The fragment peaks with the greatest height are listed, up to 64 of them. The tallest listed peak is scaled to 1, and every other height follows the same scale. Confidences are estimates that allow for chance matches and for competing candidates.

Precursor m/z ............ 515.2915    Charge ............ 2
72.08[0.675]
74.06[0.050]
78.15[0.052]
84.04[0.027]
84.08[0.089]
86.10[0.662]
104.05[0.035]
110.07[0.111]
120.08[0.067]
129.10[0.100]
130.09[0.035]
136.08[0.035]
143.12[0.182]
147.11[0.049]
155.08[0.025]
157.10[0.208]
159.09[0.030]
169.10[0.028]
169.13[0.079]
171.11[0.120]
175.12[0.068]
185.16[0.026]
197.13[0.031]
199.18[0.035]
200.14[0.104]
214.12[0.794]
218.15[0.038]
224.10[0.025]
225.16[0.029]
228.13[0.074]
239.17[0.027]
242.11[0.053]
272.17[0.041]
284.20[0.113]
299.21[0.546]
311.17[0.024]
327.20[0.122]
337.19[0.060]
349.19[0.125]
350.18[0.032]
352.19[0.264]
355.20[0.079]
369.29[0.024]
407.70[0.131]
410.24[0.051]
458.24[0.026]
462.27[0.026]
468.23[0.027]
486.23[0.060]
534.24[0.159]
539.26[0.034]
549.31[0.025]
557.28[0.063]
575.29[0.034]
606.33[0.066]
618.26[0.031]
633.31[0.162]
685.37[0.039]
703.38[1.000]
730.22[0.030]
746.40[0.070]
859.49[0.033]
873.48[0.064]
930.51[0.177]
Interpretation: VGGLPGSIMAK
Confidence: secure, 99%
Mods: none
Chemical formula: C45H80N12O13S
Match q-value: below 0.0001
Organism: Paracoccus denitrificans
Measured neutral mass: 1028.568 Da
Order not shown by the fragments: none
Labelled peaks:
72.08[0.675] "imm V"
74.06[0.050] "?"
78.15[0.052] "?"
84.04[0.027] "?"
84.08[0.089] "imm K-NH3"
86.10[0.662] "imm L/I"
104.05[0.035] "imm M"
110.07[0.111] "?"
120.08[0.067] "?"
129.10[0.100] "a2"
130.09[0.035] "y1-NH3"
136.08[0.035] "?"
143.12[0.182] "int GL-CO"
147.11[0.049] "y1"
155.08[0.025] "int PG"
157.10[0.208] "b2"
159.09[0.030] "?"
169.10[0.028] "?"
169.13[0.079] "?"
171.11[0.120] "int GL"
175.12[0.068] "?"
185.16[0.026] "?"
197.13[0.031] "?"
199.18[0.035] "?"
200.14[0.104] "y2-H2O"
214.12[0.794] "b3"
218.15[0.038] "y2"
224.10[0.025] "int PGS-H2O"
225.16[0.029] "?"
228.13[0.074] "int GGL"
239.17[0.027] "?"
242.11[0.053] "int PGS"
272.17[0.041] "?"
284.20[0.113] "?"
299.21[0.546] "a4"
311.17[0.024] "?"
327.20[0.122] "b4"
337.19[0.060] "?"
349.19[0.125] "y3"
350.18[0.032] "?"
352.19[0.264] "y7^2"
355.20[0.079] "int LPGS"
369.29[0.024] "?"
407.70[0.131] "?"
410.24[0.051] "?"
458.24[0.026] "?"
462.27[0.026] "y4"
468.23[0.027] "?"
486.23[0.060] "int PGSIM"
534.24[0.159] "?"
539.26[0.034] "?"
549.31[0.025] "y5"
557.28[0.063] "int PGSIMA"
575.29[0.034] "?"
606.33[0.066] "y6"
618.26[0.031] "?"
633.31[0.162] "?"
685.37[0.039] "y7-H2O"
703.38[1.000] "y7"
730.22[0.030] "?"
746.40[0.070] "?"
859.49[0.033] "?"
873.48[0.064] "y9"
930.51[0.177] "y10"

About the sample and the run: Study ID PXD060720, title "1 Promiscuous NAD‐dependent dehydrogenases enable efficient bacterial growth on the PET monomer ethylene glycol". This sample is of Paracoccus denitrificans SD1 origin. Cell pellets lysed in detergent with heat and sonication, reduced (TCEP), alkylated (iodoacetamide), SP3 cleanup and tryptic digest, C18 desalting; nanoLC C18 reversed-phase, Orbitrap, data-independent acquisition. Recorded for this sample: material: cells. Digest: trypsin. Spectra were recorded on Orbitrap Exploris 480 using HCD fragmentation.